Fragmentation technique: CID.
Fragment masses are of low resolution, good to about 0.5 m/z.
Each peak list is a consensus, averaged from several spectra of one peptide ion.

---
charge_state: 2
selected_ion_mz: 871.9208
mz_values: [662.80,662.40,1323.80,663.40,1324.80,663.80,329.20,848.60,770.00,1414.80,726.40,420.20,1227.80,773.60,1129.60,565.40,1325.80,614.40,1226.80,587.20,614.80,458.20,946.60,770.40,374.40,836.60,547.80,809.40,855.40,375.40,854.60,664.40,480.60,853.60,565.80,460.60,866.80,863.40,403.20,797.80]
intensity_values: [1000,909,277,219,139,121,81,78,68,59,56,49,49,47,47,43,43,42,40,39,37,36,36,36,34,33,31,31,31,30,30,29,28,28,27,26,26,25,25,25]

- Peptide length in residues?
  18 residues in total.

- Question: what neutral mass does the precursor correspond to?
  1741.827 Da; that is (m/z − 1.00728) times 2.

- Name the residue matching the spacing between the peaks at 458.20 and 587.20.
  The interval measures 129.00 and matches glutamate (E), residue mass 129.04.

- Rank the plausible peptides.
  {"GFSGAPPPSATSVEEPGR": "99%"}

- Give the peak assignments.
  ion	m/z
y_3	329.20
b_5	420.20
y_4	458.20
y_11 2+	565.40
y_5	587.20
b_7	614.40
y_13 2+	662.80
y_15 2+	726.40
y_16 2+	770.00
y_7	773.60
y_11	1129.60
y_12	1226.80
y_13	1323.80
y_13 M+1	1324.80
b_15	1414.80

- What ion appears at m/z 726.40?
  Peak at m/z 726.40, assigned y_15 2+: the last 15 residues (GAPPPSATSVEEPGR), charge 2+.

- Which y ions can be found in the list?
  y3, y4, y5, y7, y11, y12, y13, y15 and y16.